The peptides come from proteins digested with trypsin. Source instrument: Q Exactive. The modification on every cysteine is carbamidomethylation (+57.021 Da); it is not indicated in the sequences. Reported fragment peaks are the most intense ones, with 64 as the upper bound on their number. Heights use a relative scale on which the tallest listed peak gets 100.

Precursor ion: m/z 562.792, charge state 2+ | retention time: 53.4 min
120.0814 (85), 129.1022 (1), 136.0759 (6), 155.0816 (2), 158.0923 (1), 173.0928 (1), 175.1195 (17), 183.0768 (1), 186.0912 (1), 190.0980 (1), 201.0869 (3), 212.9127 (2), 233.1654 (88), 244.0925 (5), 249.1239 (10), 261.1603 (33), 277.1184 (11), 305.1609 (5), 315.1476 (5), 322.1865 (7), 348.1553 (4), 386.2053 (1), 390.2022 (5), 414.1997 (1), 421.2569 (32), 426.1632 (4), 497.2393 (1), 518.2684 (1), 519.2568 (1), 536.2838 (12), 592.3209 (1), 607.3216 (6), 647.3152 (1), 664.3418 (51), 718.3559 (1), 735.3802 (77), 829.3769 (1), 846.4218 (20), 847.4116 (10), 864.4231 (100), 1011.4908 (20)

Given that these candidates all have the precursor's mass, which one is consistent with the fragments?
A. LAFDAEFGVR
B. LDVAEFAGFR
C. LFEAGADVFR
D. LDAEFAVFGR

Option: C; peptide: LFEAGADVFR.

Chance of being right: 0.99
Annotated peaks: y1 (175.1195) | y2 (322.1865) | y3 (421.2569) | y4 (536.2838) | y5 (607.3216) | y6 (664.3418) | y7 (735.3802) | y8 (864.4231) | y9 (1011.4908) | b2 (261.1603) | b3 (390.2022) | y1-NH3 (158.0923) | y2-NH3 (305.1609) | y4-NH3 (519.2568) | y6-NH3 (647.3152) | y7-NH3 (718.3559) | y9-H2O²⁺ (497.2393) | a2 (233.1654) | int EA-CO (173.0928) | int EA-H2O (183.0768) | int EA (201.0869) | int GAD (244.0925) | int FE-CO (249.1239) | int FE (277.1184) | int FEA (348.1553) | immonium F (120.0814)